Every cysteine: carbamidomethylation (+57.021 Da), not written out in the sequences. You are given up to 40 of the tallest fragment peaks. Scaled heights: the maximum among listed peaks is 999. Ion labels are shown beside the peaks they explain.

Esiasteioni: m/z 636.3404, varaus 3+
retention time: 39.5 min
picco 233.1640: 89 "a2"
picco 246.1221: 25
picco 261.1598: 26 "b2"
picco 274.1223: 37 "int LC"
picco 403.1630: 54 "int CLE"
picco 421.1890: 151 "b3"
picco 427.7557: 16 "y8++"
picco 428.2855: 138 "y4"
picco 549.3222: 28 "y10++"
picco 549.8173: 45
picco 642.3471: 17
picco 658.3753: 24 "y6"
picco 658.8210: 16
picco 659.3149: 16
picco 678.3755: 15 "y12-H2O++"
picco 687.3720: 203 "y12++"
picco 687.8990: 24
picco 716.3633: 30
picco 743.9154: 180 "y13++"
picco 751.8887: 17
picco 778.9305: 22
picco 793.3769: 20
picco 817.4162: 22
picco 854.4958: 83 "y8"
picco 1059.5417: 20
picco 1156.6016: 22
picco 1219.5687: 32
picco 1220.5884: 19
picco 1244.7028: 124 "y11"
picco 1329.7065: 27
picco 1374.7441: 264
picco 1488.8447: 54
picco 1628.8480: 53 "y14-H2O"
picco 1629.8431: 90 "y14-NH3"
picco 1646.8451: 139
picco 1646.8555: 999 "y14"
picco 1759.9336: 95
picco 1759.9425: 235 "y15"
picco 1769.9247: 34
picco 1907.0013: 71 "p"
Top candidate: FLCLEFSRPVTEPLAK
ID confidence: 0.99
Theoretical neutral mass: 1906.0023 Da
Mass error: -1.5 ppm
Species: Caulobacter vibrioides
Order not shown by the fragments: S7-R8, P9-V10, T11-E12, P13-K16

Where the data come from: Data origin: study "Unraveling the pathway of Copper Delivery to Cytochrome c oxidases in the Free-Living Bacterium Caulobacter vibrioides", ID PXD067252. Sampled organism(s): Caulobacter vibrioides NA1000. Sample details: strain: NA1000; material: whole cells. Cleavage enzyme: trypsin. Instrument for these spectra: timsTOF Pro.